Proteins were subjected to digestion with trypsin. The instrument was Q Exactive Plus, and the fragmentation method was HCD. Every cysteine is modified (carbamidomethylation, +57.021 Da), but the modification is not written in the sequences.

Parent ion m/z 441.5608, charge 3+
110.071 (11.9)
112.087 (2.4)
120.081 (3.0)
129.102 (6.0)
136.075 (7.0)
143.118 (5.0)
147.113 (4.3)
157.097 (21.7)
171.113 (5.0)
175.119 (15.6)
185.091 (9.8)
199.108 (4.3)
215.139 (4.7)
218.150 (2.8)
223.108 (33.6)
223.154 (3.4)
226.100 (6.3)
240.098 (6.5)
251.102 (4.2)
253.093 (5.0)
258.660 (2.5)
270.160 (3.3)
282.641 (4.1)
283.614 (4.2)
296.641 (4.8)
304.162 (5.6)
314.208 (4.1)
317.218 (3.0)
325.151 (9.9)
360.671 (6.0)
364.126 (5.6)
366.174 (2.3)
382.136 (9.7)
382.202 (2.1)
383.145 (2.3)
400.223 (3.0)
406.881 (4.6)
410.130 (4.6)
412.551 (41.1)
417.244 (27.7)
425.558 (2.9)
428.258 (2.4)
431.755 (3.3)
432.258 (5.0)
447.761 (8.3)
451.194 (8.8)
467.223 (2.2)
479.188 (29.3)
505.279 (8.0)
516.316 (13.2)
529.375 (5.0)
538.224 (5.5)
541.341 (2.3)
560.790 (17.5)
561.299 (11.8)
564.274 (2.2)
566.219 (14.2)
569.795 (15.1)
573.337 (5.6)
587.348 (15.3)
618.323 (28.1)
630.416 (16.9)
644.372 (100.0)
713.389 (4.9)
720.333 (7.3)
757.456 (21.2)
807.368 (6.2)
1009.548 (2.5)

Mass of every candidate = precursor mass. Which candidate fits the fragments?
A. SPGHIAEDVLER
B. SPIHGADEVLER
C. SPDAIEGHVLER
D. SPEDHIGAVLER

Choice D (SPEDHIGAVLER).

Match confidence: 0.99
Peak annotations:
y6: 644.372
y11+++: 412.551
internal PEDH: 479.188
y11++: 618.323
y3: 417.244
a2: 157.097
y7: 757.456
y10-H2O++: 560.790
y1: 175.119
y5: 587.348
y10++: 569.795
b5: 566.219
y4: 516.316
imm. H: 110.071
b2: 185.091
internal EDH: 382.136
y8++: 447.761
y9++: 505.279
b8: 807.368
internal EDH-H2O: 364.126
y2: 304.162
a5: 538.224
internal IG-CO: 143.118
internal DH: 253.093
internal IG: 171.113
b5++: 283.614
y3-NH3: 400.223
y9: 1009.548
y4++: 258.660
imm. R-NH3: 112.087
internal DHI: 366.174